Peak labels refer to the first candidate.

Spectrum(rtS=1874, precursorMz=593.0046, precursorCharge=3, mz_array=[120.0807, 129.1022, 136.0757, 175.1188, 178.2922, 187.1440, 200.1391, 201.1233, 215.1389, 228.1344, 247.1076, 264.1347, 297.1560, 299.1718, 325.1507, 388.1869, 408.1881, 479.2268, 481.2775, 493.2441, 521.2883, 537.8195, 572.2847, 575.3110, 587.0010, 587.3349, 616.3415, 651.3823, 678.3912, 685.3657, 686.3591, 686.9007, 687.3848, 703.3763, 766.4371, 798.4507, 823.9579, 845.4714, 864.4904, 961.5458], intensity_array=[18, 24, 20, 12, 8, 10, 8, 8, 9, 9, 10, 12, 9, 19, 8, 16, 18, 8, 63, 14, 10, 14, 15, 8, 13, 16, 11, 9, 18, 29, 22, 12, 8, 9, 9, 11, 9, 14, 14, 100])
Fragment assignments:
- y1, 175.1188
- y5, 678.3912
- y7, 864.4904
- y8, 961.5458
- y8++, 481.2775
- y9++, 537.8195
- y11++, 651.3823
- y12++, 686.9007
- b6, 703.3763
- y3-NH3++, 200.1391
- b3-NH3, 388.1869
- b5-H2O, 572.2847
- b6-H2O, 685.3657
- b7-H2O, 798.4507
- a2, 264.1347
- parent-H2O+++, 587.0010
- parent-NH3+++, 587.3349
- int. NL, 228.1344
- int. LAN, 299.1718
- Imm-F, 120.0807
- Imm-Y, 136.0757
Leading candidate: QYLANLLPSVFDKLR
How sure: confident, 99%
PTMs: none
Calculated mass: 1775.9934 Da
Error: -0.8 ppm
Intensity explained: 67%
Bonds covered: 7 of 14

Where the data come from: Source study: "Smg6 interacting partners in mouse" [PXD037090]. Origin (species): Mus musculus. The study asks how the NMD endonuclease SMG6 acts in male germ cells and whether it links to the chromatoid body and the piRNA pathway. Testis lysates from adult mice were immunoprecipitated with anti-SMG6, anti-SMG7 or rabbit IgG control, and the bound proteins were identified by mass spectrometry. Recorded for this sample: material: chromatoid body from testis; genotype: control (Smg6 floxed, Ngn3-Cre negative); extract: DDX4 immunoprecipitation (chromatoid body isolation). Proteins were cut into peptides with trypsin. The instrument in this experiment was LTQ Orbitrap Elite; ions were fragmented by HCD.